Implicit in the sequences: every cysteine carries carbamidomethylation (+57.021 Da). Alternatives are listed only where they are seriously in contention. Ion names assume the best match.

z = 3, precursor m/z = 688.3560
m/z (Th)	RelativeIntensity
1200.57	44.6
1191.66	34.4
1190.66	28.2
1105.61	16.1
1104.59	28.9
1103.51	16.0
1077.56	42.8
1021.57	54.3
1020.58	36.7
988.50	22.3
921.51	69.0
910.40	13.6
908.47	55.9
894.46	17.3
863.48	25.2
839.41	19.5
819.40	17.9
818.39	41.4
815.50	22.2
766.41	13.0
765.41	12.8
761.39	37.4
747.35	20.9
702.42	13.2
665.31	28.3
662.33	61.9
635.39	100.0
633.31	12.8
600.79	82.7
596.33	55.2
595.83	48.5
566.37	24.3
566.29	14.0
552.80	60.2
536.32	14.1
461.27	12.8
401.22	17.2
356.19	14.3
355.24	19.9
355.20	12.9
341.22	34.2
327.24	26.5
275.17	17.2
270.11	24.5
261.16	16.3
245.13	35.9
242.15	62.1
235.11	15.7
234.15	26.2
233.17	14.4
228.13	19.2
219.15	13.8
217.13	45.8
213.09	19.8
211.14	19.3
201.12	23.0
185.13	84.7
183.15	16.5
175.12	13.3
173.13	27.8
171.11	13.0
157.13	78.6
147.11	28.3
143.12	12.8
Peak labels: 147.11 y1, 275.17 y3, 747.35 y7, 818.39 y8, 988.50 y10, 1103.51 y11, 1200.57 y12, 600.79 y12++, 536.32 b5, 635.39 b6, 863.48 b8, 242.15 internal GLA, 270.11 internal PDG
Candidate sequences:
  LHLTAVPMPDGLADDIEAGK, probability 90%
Mods: none | Elemental formula: C90H147N23O30S | Calculated mass: 2062.0405 Da | Share of listed intensity explained: 25% | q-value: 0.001 | Protein match: Pyruvate kinase (WBGene00108891, A0A2A6BV53) | Observed mass: 2062.046 Da
Further peaks fit a co-eluting peptide: AGVQLFVGGFPER [z=2] - 175.12 y1, 228.13 b3, 356.19 b4, 401.22 y3, 662.33 y6, 761.39 y7, 908.47 y8

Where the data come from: The study covers Caenorhabditis briggsae and Pristionchus pacificus. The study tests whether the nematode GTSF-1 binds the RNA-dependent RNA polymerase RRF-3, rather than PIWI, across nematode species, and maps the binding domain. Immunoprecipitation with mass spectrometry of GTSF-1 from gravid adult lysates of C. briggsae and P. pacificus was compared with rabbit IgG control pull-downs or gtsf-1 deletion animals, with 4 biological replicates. Experimental condition: material: whole animals (gravid adults); genotype: wild type; treatment: IgG control (rabbit IgG); time: adult; extract: immunoprecipitation. The peptides result from digestion with trypsin. MS/MS on Q Exactive Plus, fragmentation by HCD.